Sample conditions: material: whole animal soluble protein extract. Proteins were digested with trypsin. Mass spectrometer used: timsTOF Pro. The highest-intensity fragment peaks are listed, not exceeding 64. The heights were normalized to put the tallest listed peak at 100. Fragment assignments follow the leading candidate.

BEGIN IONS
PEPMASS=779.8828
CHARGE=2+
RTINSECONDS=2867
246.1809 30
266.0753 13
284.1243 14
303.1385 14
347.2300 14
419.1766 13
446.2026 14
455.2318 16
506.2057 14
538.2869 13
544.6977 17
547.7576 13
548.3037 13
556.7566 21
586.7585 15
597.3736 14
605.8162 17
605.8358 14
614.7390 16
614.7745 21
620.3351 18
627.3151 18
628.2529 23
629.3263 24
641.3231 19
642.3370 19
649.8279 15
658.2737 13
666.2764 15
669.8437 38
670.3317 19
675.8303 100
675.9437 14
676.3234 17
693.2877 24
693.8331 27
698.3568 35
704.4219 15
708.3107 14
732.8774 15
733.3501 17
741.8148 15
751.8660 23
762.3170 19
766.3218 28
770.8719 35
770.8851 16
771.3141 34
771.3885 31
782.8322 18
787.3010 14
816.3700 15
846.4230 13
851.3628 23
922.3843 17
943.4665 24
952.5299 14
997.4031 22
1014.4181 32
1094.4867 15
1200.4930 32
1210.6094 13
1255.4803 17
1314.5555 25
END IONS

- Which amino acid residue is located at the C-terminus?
  Lysine, written K.

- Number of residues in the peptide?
  A total of 14 residues.

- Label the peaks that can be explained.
  246.1809 is y2+ +VK | 548.3037 is y9++ | 1210.6094 is y10+ +D | 605.8162 is y10++ | 641.3231 is y11++ +A | 669.8437 is y12++ +G | 851.3628 is b9+ | 1014.4181 is b10+ +Y | 1200.4930 is b11+ +W | 997.4031 is b10-NH3+ | 770.8719 is p-H2O++

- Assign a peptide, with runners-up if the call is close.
  GYGADSGKDYWLVK
ID confidence: 0.99

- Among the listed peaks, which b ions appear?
  b9, b10 and b11.

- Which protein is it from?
  Cathepsin L (IZO911_LOCUS6457, A0A813WN91, Adineta steineri), residues 316 to 329; it is shared, with other genes numbering 5.

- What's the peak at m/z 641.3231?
  The signal at m/z 641.3231 is annotated y11++: the last 11 residues (ADSGKDYWLVK), charge 2+.